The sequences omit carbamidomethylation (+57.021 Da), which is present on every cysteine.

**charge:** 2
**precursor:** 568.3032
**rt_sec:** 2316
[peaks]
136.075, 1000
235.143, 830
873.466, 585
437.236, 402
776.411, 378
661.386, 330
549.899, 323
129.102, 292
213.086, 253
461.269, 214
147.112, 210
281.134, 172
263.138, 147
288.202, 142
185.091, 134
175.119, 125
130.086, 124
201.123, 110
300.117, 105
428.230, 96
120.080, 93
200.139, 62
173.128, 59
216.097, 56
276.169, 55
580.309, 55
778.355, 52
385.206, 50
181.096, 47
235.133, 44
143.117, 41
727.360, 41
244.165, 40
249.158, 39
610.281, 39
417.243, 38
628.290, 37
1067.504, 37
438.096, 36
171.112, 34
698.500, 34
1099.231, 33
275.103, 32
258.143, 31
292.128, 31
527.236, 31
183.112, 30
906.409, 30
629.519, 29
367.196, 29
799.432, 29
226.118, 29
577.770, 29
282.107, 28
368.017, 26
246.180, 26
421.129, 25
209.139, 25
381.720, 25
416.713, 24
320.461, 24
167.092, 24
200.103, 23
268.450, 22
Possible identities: {"YVPDSISQVK": "firm, 99%"}
Modified residues: none | Monoisotopic mass: 1134.5921 Da | Precursor mass error: -0.2 ppm | Explained intensity: 72% | Bond coverage: 6 of 9 | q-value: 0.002 | Protein match: Non-selective voltage-gated ion channel 2 (POR2, P40478) | Taxon: Saccharomyces cerevisiae | Residues the ladder does not order: Y1-V2, S5-I6, S7-Q8
Fragment annotation: {"129.102": "y1-H2O", "130.086": "y1-NH3", "136.075": "immonium Y", "147.112": "y1", "173.128": "internal SI-CO", "183.112": "internal SI-H2O", "185.091": "internal PD-CO", "201.123": "internal SI", "213.086": "internal PD", "216.097": "internal SQ", "235.143": "a2", "246.180": "y2", "263.138": "b2", "282.107": "internal PDS-H2O", "300.117": "internal PDS", "428.230": "y8-H2O^2+", "437.236": "y8^2+", "461.269": "y4", "628.290": "internal PDSISQ", "661.386": "y6", "776.411": "y7", "873.466": "y8"}

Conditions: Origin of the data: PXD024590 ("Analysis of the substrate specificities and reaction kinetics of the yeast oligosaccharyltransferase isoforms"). The sample was prepared from Saccharomyces cerevisiae. The study compares the two isoforms of the yeast oligosaccharyltransferase complex, containing either Ost3p or Ost6p, purified from engineered strains that express only one isoform. Mass spectrometry of the purified complexes measured glycosylation site occupancy (after EndoH treatment) and site-specific glycan profiles on the complex glycoproteins Stt3p, Wbp1p and Ost1p. Kinetic assays with synthetic peptides and lipid-linked oligosaccharides were done separately by UPLC. Conditions of this sample: strain: BY4742 derivative; material: purified oligosaccharyltransferase complex; genotype: OST3 complex only (ost6 deletion, OST3 overexpression, OST4-1D4 tag); extract: tryptic peptides, EndoH deglycosylated. The protease used was trypsin. Spectra from Q Exactive, fragmentation method HCD.